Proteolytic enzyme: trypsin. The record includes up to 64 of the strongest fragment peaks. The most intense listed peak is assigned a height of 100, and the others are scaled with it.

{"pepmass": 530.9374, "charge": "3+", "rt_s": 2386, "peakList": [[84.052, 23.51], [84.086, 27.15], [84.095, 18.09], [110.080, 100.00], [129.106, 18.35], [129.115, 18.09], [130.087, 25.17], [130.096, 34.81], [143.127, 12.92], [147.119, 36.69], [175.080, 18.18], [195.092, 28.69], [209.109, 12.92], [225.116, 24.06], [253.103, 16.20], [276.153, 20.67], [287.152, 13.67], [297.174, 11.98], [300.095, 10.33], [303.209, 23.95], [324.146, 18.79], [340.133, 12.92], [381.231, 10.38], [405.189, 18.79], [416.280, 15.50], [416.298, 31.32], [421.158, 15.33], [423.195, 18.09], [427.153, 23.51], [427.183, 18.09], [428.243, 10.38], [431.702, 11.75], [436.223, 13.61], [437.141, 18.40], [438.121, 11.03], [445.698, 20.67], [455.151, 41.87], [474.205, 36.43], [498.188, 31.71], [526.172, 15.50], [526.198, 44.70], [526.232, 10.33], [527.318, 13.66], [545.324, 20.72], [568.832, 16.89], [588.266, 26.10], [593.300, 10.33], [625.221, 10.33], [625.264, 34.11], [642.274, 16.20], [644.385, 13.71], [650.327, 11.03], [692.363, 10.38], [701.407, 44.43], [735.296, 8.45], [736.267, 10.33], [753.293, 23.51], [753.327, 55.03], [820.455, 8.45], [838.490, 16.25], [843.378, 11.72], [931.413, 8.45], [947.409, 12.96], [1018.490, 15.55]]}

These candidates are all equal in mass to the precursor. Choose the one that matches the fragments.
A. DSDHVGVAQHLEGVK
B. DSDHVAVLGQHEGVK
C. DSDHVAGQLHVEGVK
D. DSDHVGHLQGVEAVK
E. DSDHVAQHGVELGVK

E - DSDHVAQHGVELGVK. Count of matched b and y ions: 3 for A, 3 for B, 3 for C, 3 for D and 11 for E.

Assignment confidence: 0.99
Fragment assignments: y1-NH3 at 130.09, y3 at 303.21, y4 at 416.28, b4-H2O at 437.14, b8(2+) at 445.70, b4 at 455.15, b9(2+) at 474.21, y5-H2O at 527.32, y5 at 545.32, y11(2+) at 568.83, b11(2+) at 588.27, b6 at 625.26, b7-H2O at 735.30, b7 at 753.33, y8-H2O at 820.46, y8 at 838.49, b9 at 947.41